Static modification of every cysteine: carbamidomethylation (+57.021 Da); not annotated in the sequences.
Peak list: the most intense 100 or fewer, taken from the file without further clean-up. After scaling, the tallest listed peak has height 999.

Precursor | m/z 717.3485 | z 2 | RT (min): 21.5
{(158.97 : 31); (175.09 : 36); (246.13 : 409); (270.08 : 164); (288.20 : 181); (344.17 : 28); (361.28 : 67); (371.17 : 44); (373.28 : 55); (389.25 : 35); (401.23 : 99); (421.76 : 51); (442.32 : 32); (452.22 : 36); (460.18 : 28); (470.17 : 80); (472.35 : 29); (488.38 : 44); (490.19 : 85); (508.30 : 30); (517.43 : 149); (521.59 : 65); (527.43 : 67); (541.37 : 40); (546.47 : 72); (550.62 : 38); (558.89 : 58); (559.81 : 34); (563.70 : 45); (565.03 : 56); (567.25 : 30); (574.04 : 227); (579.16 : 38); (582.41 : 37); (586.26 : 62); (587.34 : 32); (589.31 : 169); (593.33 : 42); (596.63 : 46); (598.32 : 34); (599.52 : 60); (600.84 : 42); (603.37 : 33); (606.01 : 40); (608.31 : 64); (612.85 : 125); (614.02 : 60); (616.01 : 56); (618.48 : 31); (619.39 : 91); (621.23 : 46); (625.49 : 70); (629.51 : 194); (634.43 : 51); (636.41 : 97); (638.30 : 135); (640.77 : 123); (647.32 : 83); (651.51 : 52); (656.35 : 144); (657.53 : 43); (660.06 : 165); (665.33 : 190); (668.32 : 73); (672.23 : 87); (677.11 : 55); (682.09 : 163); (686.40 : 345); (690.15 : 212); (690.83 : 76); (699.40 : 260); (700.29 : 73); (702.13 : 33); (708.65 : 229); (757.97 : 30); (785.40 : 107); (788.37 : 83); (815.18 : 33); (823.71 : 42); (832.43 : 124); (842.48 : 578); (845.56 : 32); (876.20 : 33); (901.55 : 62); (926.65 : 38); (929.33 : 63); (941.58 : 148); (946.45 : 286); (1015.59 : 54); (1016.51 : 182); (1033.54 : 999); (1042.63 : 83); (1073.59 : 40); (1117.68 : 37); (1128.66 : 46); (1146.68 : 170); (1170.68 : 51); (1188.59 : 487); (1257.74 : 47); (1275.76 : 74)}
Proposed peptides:
1) ASEISNDKVEDAR [99%]
Mods: none
Molecular formula: C57H96N18O25
Calculated monoisotopic mass: 1432.6794 Da
Error: +2.1 ppm
Share of listed intensity explained: 50%
Cleavages seen: 11 of 12
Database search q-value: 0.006
Observed mass: 1432.682 Da
Peak identities:
y(9): 1033.54
b(11): 1188.59
y(2): 246.13
y(8): 946.45
y(6)-H2O or b(7)-H2O: 699.40
p-H2O++: 708.65
y(10)++: 574.04
y(11)-H2O++: 629.51
y(9)-NH3: 1016.51
b(3): 288.20
y(10): 1146.68
y(5): 589.31
b(3)-H2O: 270.08
y(12)++: 682.09
y(9)++: 517.43
y(11)++: 638.30
y(7): 832.43
b(4): 401.23
y(4): 490.19
b(5)-H2O: 470.17
y(3): 361.28
a(4): 373.28
y(9)-H2O: 1015.59
y(10)-H2O: 1128.66
b(5): 488.38
b(10): 1073.59
y(1): 175.09
b(8): 845.56
y(3)-NH3: 344.17
a(5): 460.18

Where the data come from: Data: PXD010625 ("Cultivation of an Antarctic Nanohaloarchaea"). Sample conditions: run type: fraction series; organism: Candidatus Nanohaloarchaeum antarcticus with Halorubrum lacusprofundi (enrichment co-culture); material: cells (whole cell protein extract); extract: SDS-PAGE gel slice, in-gel trypsin digest; fraction: gel slice 95-175 kDa. The sample was digested using trypsin. Mass spectrometer used: Orbitrap Fusion Lumos. Fragment masses are of low resolution, good to about 0.5 m/z.